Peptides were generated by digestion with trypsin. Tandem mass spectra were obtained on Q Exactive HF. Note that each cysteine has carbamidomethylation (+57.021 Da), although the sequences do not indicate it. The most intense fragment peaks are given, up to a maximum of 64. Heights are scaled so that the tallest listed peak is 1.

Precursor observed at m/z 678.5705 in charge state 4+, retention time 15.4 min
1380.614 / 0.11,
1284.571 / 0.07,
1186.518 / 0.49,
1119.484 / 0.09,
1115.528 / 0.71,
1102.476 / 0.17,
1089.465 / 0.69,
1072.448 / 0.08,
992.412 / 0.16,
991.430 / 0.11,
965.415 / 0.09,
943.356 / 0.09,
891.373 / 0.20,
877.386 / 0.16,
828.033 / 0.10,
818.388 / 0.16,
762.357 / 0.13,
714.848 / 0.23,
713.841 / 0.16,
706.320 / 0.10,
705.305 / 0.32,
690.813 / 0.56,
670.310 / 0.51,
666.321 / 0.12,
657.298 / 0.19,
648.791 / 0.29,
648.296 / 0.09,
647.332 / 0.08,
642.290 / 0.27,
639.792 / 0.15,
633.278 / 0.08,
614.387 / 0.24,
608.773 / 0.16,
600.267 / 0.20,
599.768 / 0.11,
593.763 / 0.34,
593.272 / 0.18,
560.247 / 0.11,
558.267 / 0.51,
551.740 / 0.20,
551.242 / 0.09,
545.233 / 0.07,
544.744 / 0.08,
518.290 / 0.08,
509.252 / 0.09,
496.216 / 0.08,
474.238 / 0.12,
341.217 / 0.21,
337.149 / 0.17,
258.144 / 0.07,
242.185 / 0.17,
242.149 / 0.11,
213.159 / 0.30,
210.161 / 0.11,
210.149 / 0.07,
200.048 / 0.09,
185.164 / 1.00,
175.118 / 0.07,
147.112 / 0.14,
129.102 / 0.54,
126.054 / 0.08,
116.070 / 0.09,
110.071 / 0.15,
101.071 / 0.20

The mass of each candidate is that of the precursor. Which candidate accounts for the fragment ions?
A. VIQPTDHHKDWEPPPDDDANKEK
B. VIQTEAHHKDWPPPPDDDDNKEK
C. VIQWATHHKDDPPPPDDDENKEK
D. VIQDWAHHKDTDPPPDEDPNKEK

Selected: C, VIQWATHHKDDPPPPDDDENKEK. Matches among the b and y ions: 4 for A, 4 for B, 18 for C and 7 for D.

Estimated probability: 0.99
Fragment matches: 147.11: y1, 518.29: y4, 647.33: y5, 762.36: y6, 877.39: y7, 992.41: y8, 1089.47: y9, 545.23: y9(2+), 1186.52: y10, 593.76: y10(2+), 642.29: y11(2+), 1380.61: y12, 690.81: y12(2+), 213.16: b2, 341.22: b3, 666.32: b11(2+), 714.85: b12(2+), 509.25: b13(3+), 129.10: y1-H2O, 258.14: y2-H2O, 1072.45: y9-NH3, 633.28: y11-H2O(2+), 185.16: a2, 242.15: IQ internal, 496.22: HKDD internal, 101.07: imm(Q), 110.07: imm(H)